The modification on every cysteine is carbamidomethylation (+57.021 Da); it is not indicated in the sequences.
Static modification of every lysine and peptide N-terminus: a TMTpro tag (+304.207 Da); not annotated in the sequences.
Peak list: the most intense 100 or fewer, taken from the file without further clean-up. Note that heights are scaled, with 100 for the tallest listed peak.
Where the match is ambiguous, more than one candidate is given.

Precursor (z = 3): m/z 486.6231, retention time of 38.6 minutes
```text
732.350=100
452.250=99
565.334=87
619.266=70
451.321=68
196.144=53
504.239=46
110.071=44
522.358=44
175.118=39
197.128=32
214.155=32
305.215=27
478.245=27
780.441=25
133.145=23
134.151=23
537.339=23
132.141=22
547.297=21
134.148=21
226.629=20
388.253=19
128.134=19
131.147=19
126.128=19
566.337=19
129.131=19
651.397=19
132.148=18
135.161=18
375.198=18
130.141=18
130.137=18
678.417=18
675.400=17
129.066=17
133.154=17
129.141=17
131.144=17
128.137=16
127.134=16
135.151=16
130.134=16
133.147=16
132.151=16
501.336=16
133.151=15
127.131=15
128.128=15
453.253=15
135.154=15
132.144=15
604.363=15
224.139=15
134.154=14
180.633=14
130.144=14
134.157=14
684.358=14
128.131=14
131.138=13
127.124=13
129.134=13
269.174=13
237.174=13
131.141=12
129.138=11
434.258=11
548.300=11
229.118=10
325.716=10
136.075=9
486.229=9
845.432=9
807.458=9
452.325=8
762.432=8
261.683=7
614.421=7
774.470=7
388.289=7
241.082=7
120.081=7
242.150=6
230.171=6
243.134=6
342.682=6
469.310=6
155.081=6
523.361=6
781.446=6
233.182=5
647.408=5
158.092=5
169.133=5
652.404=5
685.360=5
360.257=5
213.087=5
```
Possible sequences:
* M[+15.9949]IIEEAK 60%
* M[+15.9949]LLEEAK 35%
The sequence fits with Ile and with Leu.
Observed mass: 1456.847 Da
Labelled peaks (top candidate):
126.13,reporter
127.12,reporter
127.13,reporter
127.13,reporter
128.13,reporter
128.13,reporter
128.13,reporter
128.14,reporter
129.13,reporter
129.13,reporter
129.14,reporter
129.14,reporter
130.13,reporter
130.14,reporter
130.14,reporter
130.14,reporter
131.14,reporter
131.14,reporter
131.14,reporter
131.15,reporter
132.14,reporter
132.14,reporter
132.15,reporter
132.15,reporter
133.15,reporter
133.15,reporter
133.15,reporter
133.15,reporter
134.15,reporter
134.15,reporter
134.15,reporter
134.16,reporter
135.15,reporter
135.15,reporter
135.16,reporter
261.68,y2²⁺
305.22,whole tag
451.32,y1
452.25,b1
452.33,y1 13C
453.25,b1 13C
501.34,b2-CH4SO
522.36,y2
523.36,y2 13C
537.34,a2
565.33,b2
566.34,b2 13C
614.42,b3-CH4SO
651.40,y3
652.40,y3 13C
678.42,b3
762.43,y4-H2O
780.44,y4
781.45,y4 13C
807.46,b4

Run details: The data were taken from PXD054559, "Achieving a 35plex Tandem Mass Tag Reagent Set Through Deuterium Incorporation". The specimen is from Homo sapiens. Conditions of this sample: material: cells. Peptides were produced with trypsin as the protease. Frag. method: HCD.